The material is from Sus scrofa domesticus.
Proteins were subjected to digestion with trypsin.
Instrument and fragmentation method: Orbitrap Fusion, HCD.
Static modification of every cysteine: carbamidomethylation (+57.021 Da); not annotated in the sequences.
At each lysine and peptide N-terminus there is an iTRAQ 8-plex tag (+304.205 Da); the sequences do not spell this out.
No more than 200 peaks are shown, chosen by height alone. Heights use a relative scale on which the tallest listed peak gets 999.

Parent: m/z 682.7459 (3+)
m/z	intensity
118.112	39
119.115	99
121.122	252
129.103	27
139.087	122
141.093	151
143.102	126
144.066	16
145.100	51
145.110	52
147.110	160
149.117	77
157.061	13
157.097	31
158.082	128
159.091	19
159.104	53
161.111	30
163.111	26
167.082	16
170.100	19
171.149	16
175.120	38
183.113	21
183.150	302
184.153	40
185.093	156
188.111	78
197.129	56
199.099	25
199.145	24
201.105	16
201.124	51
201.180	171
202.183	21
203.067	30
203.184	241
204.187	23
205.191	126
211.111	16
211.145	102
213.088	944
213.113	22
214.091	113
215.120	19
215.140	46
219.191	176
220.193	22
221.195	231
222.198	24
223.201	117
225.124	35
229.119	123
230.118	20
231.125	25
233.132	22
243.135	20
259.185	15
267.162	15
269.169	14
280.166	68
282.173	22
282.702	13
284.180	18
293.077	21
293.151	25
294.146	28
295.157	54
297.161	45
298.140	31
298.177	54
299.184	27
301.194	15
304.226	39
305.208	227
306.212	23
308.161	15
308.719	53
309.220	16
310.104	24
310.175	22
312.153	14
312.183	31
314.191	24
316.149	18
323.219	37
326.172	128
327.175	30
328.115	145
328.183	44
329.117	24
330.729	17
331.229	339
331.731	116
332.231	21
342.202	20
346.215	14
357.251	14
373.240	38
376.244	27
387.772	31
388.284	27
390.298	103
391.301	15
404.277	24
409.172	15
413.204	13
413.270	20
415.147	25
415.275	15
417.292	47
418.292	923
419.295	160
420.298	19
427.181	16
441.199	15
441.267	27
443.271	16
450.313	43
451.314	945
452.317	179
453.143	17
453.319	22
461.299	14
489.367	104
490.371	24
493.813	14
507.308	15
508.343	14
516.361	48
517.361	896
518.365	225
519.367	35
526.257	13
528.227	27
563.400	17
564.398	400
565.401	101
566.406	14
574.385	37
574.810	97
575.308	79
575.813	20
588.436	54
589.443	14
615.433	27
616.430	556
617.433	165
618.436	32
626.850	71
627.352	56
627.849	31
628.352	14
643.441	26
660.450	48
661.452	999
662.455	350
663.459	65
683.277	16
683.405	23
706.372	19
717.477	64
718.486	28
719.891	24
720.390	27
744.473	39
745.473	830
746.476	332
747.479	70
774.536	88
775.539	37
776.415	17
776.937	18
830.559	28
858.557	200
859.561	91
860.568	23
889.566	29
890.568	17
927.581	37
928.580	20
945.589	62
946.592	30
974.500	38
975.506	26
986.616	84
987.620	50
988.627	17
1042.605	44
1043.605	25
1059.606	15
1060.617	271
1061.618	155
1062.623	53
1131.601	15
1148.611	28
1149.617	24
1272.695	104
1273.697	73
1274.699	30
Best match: LVVEISDPDLPLK (99%)
Mods: only the fixed ones
Formula: C80[13C]14H160N20[15N]2O27
Precursor error: -3.7 ppm
Explained intensity: 73%
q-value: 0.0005
Measured neutral mass: 2045.216 Da
Residues whose order the peaks leave open: none
Annotated peaks: {"661.452": "y3", "451.314": "y1", "213.088": "internal-DP", "418.292": "b1", "517.361": "b2", "745.473": "b4", "616.430": "b3", "564.398": "y2", "662.455": "y3+i", "331.229": "y3(2+)", "746.476": "b4+i", "183.150": "internal-LP-CO", "1060.617": "b7", "121.122": "reporter", "518.365": "b2+i", "858.557": "b5", "452.317": "y1+i", "617.433": "b3+i", "419.295": "b1+i", "185.093": "internal-DP-CO", "1061.618": "b7+i", "328.115": "internal-DPD", "326.172": "internal-PDL", "229.119": "internal-VE", "331.731": "y3(2+)+i", "214.091": "internal-DP+i", "1272.695": "b9", "489.367": "a2", "390.298": "a1", "211.145": "internal-LP", "565.401": "y2+i", "119.115": "reporter", "859.561": "b5+i", "774.536": "y4", "986.616": "y6", "1273.697": "b9+i", "747.479": "b4+2i", "663.459": "y3+2i", "717.477": "a4", "945.589": "b6", "588.436": "a3", "1062.623": "b7+2i", "201.124": "internal-IS", "987.620": "y6+i", "215.140": "internal-EI-CO", "328.183": "internal-VVE", "1042.605": "b7-H2O", "184.153": "internal-LP-CO+i", "118.112": "reporter", "927.581": "b6-H2O", "775.539": "y4+i", "519.367": "b2+2i", "225.124": "internal-EI-H2O", "618.436": "b3+2i", "298.140": "internal-ISD-H2O", "387.772": "y4(2+)", "1274.699": "b9+2i", "327.175": "internal-PDL+i", "203.067": "internal-SD", "946.592": "b6+i", "889.566": "y5", "830.559": "a5", "718.486": "a4+i", "441.267": "internal-VVEI", "643.441": "y3-H2O", "415.147": "internal-SDPD", "1043.605": "b7-H2O+i", "490.371": "a2+i", "329.117": "internal-DPD+i", "199.145": "internal-VV", "860.568": "b5+2i", "310.175": "internal-VVE-H2O", "453.319": "y1+2i", "183.113": "internal-IS-H2O", "332.231": "y3(2+)+2i", "243.135": "internal-EI", "342.202": "internal-VEI", "928.580": "b6-H2O+i", "420.298": "b1+2i", "316.149": "internal-ISD", "890.568": "y5+i", "988.627": "y6+2i", "171.149": "internal-VV-CO", "441.199": "internal-DPDL", "391.301": "a1+i", "566.406": "y2+2i", "493.813": "y6(2+)", "589.443": "a3+i", "282.702": "y2(2+)", "413.204": "internal-ISDP"}